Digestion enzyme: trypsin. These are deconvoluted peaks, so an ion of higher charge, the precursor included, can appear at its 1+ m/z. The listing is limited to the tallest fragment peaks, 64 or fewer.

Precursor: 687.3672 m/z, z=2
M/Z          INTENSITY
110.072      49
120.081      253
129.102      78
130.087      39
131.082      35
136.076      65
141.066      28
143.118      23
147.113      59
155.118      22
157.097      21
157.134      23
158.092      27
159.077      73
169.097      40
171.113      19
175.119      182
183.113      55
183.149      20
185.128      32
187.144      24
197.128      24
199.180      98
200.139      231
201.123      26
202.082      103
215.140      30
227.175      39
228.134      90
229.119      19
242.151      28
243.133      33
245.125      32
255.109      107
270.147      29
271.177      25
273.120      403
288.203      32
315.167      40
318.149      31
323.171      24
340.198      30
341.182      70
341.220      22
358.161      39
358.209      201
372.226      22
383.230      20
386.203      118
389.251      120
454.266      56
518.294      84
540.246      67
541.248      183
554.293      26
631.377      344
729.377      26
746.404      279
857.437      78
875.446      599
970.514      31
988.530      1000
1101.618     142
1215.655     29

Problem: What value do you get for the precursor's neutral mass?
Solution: 1372.720 Da, where the mass equals 2 times (m/z − 1.00728).

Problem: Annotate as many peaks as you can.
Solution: 175.119 [y1 +R] | 288.203 [y2 +L] | 389.251 [y3 +T] | 518.294 [y4 +E] | 631.377 [y5 +L] | 746.404 [y6 +D] | 875.446 [y7 +E] | 988.530 [y8 +L] | 1101.618 [y9 +I] | 1215.655 [y10 +N] | 159.077 [b2 +AS] | 273.120 [b3 +N] | 386.203 [b4 +I] | 158.092 [y1-NH3] | 271.177 [y2-NH3] | 372.226 [y3-NH3] | 729.377 [y6-NH3] | 857.437 [y7-H2O] | 970.514 [y8-H2O] | 141.066 [b2-H2O] | 255.109 [b3-H2O] | 131.082 [a2] | 245.125 [a3] | 358.209 [a4] | 187.144 [int TL-CO] | 197.128 [int TL-H2O] | 199.180 [int IL-CO] | 200.139 [int NI-CO] | 201.123 [int DL-CO] | 202.082 [int SN] | 215.140 [int TL] | 227.175 [int IL] | 228.134 [int NI] | 229.119 [int DL] | 243.133 [int LE] | 315.167 [int SNI] | 341.220 [int NIL] | 358.161 [int LED]

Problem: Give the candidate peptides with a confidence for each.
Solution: ASNILEDLETLR
Estimated confidence: 0.99

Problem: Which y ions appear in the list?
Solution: y1, y2, y3, y4, y5, y6, y7, y8, y9 and y10.

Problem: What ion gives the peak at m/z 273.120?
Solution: At m/z 273.120 the ion is b3, which denotes the first 3 residues (ASN), charge 1+.

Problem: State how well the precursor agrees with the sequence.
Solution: A theoretical m/z of 687.3672 puts the error at 0.0 ppm.

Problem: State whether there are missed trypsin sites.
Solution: None present.